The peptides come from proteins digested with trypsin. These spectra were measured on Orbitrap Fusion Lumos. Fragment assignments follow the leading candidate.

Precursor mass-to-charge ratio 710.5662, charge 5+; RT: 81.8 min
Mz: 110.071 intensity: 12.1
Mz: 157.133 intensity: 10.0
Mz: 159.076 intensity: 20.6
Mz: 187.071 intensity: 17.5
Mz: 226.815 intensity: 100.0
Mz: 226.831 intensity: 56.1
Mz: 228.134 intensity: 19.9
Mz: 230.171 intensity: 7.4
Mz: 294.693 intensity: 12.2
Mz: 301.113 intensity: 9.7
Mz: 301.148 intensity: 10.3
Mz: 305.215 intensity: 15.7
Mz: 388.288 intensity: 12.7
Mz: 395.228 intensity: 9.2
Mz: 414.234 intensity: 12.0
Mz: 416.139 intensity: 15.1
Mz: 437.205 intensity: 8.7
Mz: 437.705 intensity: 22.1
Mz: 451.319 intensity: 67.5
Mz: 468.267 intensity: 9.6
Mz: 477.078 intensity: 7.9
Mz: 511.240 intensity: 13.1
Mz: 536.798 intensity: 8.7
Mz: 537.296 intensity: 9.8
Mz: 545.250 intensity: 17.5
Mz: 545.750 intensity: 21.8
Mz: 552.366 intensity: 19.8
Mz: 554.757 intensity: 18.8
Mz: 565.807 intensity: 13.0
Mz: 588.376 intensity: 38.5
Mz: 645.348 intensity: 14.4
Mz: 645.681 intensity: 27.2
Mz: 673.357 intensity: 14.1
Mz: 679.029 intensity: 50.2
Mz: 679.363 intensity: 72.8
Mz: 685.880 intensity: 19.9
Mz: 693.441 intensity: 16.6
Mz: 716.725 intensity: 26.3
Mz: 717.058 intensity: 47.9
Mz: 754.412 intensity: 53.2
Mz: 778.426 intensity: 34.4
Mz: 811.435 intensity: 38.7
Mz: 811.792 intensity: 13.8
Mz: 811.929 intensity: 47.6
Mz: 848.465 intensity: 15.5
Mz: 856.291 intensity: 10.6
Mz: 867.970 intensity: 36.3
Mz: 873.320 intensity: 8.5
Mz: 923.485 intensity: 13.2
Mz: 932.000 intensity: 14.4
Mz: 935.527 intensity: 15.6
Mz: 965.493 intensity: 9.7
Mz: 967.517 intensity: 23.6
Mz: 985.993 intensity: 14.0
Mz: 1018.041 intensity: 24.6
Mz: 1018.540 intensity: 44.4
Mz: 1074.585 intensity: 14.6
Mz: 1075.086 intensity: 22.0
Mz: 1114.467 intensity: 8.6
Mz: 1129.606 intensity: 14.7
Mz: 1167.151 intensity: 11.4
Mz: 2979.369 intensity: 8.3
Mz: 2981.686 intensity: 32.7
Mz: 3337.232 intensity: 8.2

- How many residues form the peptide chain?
  30 amino acid residues.

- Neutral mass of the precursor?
  The calculation (m/z − 1.00728) × 5 returns 3547.795 Da.

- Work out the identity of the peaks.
  110.071 Imm-H | 159.076 a2+ | 187.071 b2+ | 228.134 int VQ | 294.693 y2++ | 301.113 b3+ | 301.148 int TAQ | 305.215 cleaved tag | 414.234 int LTAQ | 416.139 b4+ | 451.319 y1+ | 468.267 y5++ | 536.798 y6++ | 537.296 y6++ 13C | 588.376 y2+ | 645.348 y14+++ | 645.681 y14+++ 13C | 673.357 y28^5 | 679.029 y15+++ | 679.363 y15+++ 13C | 685.880 y9++ | 716.725 y16+++ | 717.058 y16+++ 13C | 754.412 y10++ | 811.435 y11++ | 811.929 y11++ 13C | 867.970 y12++ | 873.320 b9-H2O+ | 923.485 y13-NH3++ | 932.000 y13++ | 935.527 y5+ | 967.517 y14++ | 1018.041 y15++ | 1018.540 y15++ 13C | 1074.585 y16++ | 1075.086 y16++ 13C | 1129.606 y7+

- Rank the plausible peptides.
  {"DANDTGSTEVQVALLTAQINHLQGHFAEHK(tmtpro)": "99%"}